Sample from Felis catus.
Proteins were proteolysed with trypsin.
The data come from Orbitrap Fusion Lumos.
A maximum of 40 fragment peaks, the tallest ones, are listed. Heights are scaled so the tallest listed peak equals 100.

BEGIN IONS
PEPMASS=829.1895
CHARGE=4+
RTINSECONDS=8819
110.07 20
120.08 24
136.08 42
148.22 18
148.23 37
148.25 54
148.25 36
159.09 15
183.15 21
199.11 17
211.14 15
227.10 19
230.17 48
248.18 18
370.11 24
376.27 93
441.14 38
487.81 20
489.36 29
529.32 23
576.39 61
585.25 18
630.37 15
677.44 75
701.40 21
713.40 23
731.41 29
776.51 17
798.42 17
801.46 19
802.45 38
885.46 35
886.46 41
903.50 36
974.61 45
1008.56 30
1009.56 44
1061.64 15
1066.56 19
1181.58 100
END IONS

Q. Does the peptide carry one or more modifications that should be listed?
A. Yes, specifically a TMT 6/10/11-plex tag on the N-terminus and a TMT 6/10/11-plex tag on K26.

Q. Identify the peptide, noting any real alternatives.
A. (tmt)-GLETTATYDPETQEFILNSPTVTSIK(tmt)
Estimated confidence: 99%

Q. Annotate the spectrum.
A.
- imm F, 120.08
- imm Y, 136.08
- internal-PT, 199.11
- internal-PE, 227.10
- cleaved tag, 230.17
- y1, 376.27
- y7++, 487.81
- y2, 489.36
- b3, 529.32
- y3, 576.39
- internal-PETQE, 585.25
- b4, 630.37
- y4, 677.44
- b5-H2O, 713.40
- b5, 731.41
- y5, 776.51
- b6, 802.45
- b7, 903.50
- y7, 974.61
- y8, 1061.64
- b8, 1066.56
- b9, 1181.58

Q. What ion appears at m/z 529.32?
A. The peak at m/z 529.32 is b3: the first 3 residues (GLE), charge 1+.

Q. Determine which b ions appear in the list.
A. b3, b4, b5, b6, b7, b8 and b9.

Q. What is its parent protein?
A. Acyl-coenzyme A oxidase (ACOX1, A0ABI8AGI4), residues 81 to 106.